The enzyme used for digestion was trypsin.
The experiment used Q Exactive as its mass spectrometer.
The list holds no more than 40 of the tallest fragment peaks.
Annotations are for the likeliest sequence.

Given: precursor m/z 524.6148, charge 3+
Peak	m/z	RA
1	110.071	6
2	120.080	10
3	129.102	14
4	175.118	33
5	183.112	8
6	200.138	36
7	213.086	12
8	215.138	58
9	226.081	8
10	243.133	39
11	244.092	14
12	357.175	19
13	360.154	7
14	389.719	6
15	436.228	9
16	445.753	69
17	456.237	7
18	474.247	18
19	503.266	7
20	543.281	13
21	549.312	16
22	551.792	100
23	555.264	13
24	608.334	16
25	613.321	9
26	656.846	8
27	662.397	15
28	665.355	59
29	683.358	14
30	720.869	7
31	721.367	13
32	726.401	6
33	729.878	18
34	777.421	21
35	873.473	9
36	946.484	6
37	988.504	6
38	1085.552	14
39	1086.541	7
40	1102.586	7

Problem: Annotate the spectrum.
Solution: 175.118 = y(1) +R, 474.247 = y(4) +PMA, 445.753 = y(7)++ +FIR, 503.266 = y(8)++ +D, 1102.586 = y(9) +P, 551.792 = y(9)++, 608.334 = y(10)++ +I, 665.355 = y(11)++ +N, 729.878 = y(12)++ +E, 243.133 = b(2) +LE, 357.175 = b(3) +N, 456.237 = y(4)-H2O, 613.321 = y(5)-NH3, 726.401 = y(6)-NH3, 873.473 = y(7)-NH3, 988.504 = y(8)-NH3, 1085.552 = y(9)-NH3, 543.281 = y(9)-NH3++, 656.846 = y(11)-NH3++, 720.869 = y(12)-H2O++, 721.367 = y(12)-NH3++, 215.138 = a(2), 213.086 = int(PD), 226.081 = int(EN-H2O), 244.092 = int(EN), 360.154 = int(PDF), 120.080 = immonium F

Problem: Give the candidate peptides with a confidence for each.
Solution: LENIPDFIRPMAR
Confidence: 99%
Alternative assignments: -

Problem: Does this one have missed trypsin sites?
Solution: None were missed.